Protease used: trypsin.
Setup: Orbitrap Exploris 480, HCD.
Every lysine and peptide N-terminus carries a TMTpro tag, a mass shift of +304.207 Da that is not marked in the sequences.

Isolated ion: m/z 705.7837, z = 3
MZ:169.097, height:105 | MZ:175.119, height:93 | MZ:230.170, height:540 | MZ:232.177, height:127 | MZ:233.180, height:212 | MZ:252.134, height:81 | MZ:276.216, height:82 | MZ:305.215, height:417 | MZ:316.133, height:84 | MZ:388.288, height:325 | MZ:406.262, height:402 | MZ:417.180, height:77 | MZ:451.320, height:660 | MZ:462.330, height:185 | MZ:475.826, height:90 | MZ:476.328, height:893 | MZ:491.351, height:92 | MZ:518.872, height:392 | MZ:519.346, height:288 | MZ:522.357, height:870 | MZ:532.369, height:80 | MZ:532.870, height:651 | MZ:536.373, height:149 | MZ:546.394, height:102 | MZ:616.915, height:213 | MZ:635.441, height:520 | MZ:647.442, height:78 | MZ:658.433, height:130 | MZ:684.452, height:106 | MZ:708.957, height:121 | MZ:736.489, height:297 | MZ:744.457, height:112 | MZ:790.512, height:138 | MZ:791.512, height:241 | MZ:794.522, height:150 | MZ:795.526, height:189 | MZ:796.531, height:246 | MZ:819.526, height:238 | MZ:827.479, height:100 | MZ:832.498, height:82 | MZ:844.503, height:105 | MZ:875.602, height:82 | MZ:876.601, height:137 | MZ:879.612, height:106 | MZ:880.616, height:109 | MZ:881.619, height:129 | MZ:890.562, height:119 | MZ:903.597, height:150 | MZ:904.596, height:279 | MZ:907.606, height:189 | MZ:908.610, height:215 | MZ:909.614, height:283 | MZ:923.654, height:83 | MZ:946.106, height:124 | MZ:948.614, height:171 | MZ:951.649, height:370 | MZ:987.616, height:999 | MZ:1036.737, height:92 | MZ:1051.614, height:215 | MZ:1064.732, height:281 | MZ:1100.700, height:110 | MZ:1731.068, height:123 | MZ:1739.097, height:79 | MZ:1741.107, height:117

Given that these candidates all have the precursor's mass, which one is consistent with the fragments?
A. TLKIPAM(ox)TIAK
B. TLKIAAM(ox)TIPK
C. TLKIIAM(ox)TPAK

A; TLKIPAM(ox)TIAK. Number of matched b and y ions: 12 for A, 8 for B and 9 for C.

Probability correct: 0.99
Annotation:
305.215  cleaved tag
316.133  int PAM(ox)
406.262  b1
417.180  int PAM(ox)T
451.320  y1
476.328  b3++
491.351  a2
519.346  b2
522.357  y2
532.870  b4++
616.915  b6++
635.441  y3
684.452  parent-CH4SO+++
736.489  y4
819.526  y5-CH4SO
890.562  y6-CH4SO
923.654  a3
951.649  b3
987.616  y7-CH4SO
1036.737  a4
1051.614  y7
1064.732  b4
1100.700  y8-CH4SO